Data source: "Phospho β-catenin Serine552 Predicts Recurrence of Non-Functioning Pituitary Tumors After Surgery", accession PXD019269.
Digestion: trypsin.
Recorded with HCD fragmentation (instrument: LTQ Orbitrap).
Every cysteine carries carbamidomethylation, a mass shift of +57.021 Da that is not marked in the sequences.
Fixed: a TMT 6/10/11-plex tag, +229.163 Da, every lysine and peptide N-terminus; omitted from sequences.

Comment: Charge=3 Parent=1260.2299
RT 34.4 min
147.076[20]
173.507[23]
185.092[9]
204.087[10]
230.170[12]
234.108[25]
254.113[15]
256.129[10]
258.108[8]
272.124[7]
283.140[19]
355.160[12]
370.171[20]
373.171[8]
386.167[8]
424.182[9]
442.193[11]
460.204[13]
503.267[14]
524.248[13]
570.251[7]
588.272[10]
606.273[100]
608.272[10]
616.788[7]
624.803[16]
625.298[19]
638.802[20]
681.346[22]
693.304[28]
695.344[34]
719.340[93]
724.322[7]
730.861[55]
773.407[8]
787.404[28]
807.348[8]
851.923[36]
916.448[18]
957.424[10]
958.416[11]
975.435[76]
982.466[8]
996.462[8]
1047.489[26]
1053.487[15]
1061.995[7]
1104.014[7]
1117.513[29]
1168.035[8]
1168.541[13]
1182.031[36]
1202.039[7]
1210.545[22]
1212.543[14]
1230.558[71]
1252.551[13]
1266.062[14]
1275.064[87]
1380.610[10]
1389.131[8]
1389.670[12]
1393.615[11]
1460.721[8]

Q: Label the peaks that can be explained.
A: y1 at 147.076; internal SP at 185.092; whole tag at 230.170; y2 at 234.108; internal SPS-H2O at 254.113; internal PGT at 256.129; internal QE at 258.108; internal SPS at 272.124; internal PAN at 283.140; internal PANS at 370.171; internal PSST at 373.171; internal NSPS at 386.167; internal PSSTS at 460.204; b3 at 503.267; b8++ at 524.248; b9++ at 588.272; y6 at 606.273; b10++ at 638.802; y7 at 693.304; b11++ at 695.344; b5 at 719.340; b12++ at 730.861; b13++ at 787.404; y8 at 807.348; b14++ at 851.923; b15++ at 916.448; y10-H2O at 957.424; y10-NH3 at 958.416; y10 at 975.435; b16++ at 996.462; b8 at 1047.489; b17++ at 1053.487; b18++ at 1117.513; b19++ at 1182.031; b20-NH3++ at 1202.039; b20++ at 1210.545; y13-H2O at 1212.543; y13 at 1230.558; b21-H2O++ at 1266.062; b21++ at 1275.064; b11 at 1389.670; b24-H2O++ at 1393.615; b12 at 1460.721

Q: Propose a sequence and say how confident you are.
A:
* GSETDGRDQTIALEECNQEGEPGTPANSPSSTSQ 99%

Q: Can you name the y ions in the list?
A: y1, y2, y6, y7, y8, y10 and y13.

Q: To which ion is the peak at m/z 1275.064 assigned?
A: m/z 1275.064: b21++, the first 21 residues (GSETDGRDQTIALEECNQEGE), charge 2+.

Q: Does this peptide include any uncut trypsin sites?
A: 1 (after R7).